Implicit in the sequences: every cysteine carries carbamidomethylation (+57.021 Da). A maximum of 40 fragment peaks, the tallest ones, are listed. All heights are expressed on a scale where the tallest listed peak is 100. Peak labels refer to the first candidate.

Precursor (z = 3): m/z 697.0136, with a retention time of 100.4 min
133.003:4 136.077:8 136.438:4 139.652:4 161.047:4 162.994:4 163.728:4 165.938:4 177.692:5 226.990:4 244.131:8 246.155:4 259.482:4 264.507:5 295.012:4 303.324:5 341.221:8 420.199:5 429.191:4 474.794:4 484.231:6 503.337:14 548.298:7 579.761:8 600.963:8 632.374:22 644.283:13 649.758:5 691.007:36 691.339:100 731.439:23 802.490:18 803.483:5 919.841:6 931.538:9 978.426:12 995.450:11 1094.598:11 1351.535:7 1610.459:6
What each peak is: 691.339 precursor-NH3³⁺, 691.007 precursor-H2O³⁺, 731.439 y6, 632.374 y5, 802.490 y7, 503.337 y4, 644.283 b10²⁺, 978.426 b8-NH3, 995.450 b8, 1094.598 y9, 931.538 y8, 136.077 immonium Y, 579.761 b9²⁺
Best candidate: QTDHK[+100.0160]EGVYEAVESLKR
Probability correct: 0.90
Modified residues: succinylation on K5
Formula: C89H141N25O33
Explained intensity: 67%
Cleavages seen: 6 of 16
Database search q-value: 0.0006
Source protein: Isocitrate dehydrogenase [NAD] subunit 1, mitochondrial (IDH1, P28834)
Species: Saccharomyces cerevisiae
Observed mass: 2088.019 Da

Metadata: Sample species: Saccharomyces cerevisiae. The study maps lysine succinylation of proteins in purified mitochondria of Saccharomyces cerevisiae. Mitoplasts from wild type and an LSC1 deletion strain (succinyl-CoA ligase subunit) were analysed in biological triplicates, with anti-succinyllysine enrichment and a protein background aliquot. Proteins were cut into peptides with trypsin. Spectra were acquired by HCD fragmentation; the instrument was LTQ Orbitrap Elite.